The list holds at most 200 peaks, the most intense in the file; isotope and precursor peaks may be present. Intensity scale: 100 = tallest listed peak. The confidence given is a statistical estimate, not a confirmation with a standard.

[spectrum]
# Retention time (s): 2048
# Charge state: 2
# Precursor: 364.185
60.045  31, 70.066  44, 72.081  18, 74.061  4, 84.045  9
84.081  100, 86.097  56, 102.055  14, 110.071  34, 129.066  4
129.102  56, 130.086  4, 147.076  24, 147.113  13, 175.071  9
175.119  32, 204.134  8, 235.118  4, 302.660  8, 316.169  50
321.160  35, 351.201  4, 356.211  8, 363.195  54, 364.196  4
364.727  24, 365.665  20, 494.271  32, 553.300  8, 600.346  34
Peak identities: y1 147.113, y2 204.134, y3 351.201, y5 553.300, b2 175.071, y1-H2O 129.102, y1-NH3 130.086, a1 60.045, a2 147.076, Imm-T 74.061, Imm-K-NH3 84.081
Likeliest peptide: SSTTFGK - 0.98
Elemental formula: C31H50N8O12 | Explained intensity: 35% | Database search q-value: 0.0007 | Species: Pseudomonas putida | Neutral mass: 726.355 Da

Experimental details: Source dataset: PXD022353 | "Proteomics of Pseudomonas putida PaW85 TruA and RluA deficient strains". organism=Pseudomonas putida KT2440. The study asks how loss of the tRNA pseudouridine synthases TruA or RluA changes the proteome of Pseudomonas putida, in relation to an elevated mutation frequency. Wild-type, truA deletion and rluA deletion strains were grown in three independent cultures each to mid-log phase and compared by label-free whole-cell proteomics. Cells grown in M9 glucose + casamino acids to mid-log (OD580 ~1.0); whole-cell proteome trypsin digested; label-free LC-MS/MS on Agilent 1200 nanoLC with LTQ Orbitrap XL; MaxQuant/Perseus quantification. Sample conditions: strain: PaW85 (KT2440 isogenic); material: whole cells; genotype: truA deletion; medium: M9 glucose + casamino acids; time: mid-log phase. For digestion, trypsin was used. Instrument for these spectra: LTQ Orbitrap XL.